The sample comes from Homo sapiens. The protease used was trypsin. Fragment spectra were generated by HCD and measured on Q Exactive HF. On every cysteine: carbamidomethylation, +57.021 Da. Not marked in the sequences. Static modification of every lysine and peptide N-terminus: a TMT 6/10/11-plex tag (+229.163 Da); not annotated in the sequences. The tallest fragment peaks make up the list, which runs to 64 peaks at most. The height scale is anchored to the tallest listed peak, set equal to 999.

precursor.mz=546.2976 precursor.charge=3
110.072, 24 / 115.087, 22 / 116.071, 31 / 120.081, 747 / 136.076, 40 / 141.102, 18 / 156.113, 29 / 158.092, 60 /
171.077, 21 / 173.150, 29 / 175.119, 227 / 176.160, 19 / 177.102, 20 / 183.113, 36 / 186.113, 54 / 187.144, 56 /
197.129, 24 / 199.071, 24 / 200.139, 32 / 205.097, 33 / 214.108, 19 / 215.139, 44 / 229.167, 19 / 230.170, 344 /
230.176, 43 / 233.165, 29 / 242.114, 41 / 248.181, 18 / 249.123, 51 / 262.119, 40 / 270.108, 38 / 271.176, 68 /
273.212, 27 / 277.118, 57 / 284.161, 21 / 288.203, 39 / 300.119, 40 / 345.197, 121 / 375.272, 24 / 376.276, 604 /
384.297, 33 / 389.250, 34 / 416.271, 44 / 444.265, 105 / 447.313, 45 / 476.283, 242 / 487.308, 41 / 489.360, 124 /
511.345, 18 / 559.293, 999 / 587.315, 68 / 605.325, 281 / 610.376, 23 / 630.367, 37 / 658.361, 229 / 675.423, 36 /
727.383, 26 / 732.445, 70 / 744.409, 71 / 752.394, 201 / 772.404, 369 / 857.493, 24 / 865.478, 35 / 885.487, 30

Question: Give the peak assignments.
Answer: 175.119 = y1 +R; 288.203 = y2 +I; 389.250 = y3 +T; 476.283 = y4 +S; 605.325 = y5 +E; 752.394 = y6 +F; 865.478 = y7 +L; 345.197 = b1 +D; 444.265 = b2 +V; 559.293 = b3 +D; 658.361 = b4 +V; 772.404 = b5 +N; 885.487 = b6 +L; 158.092 = y1-NH3; 271.176 = y2-NH3; 587.315 = y5-H2O; 416.271 = a2; 630.367 = a4; 744.409 = a5; 857.493 = a6; 187.144 = internal TI-CO; 197.129 = internal TI-H2O; 215.139 = internal TI; 249.123 = internal FE-CO; 277.118 = internal FE; 120.081 = imm(F); 230.170 = tag ion

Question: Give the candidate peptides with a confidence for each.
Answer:
1) DVDVNLFESTIR (confidence 0.99)

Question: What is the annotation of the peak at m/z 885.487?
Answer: The peak at m/z 885.487 is b6: the first 6 residues (DVDVNL), charge 1+.

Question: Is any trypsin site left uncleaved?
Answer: It has none.

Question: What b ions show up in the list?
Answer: b1, b2, b3, b4, b5 and b6.

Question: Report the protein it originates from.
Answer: Endoplasmic reticulum mannosyl-oligosaccharide 1,2-alpha-mannosidase (MAN1B1, Q9UKM7), residues 323 to 334.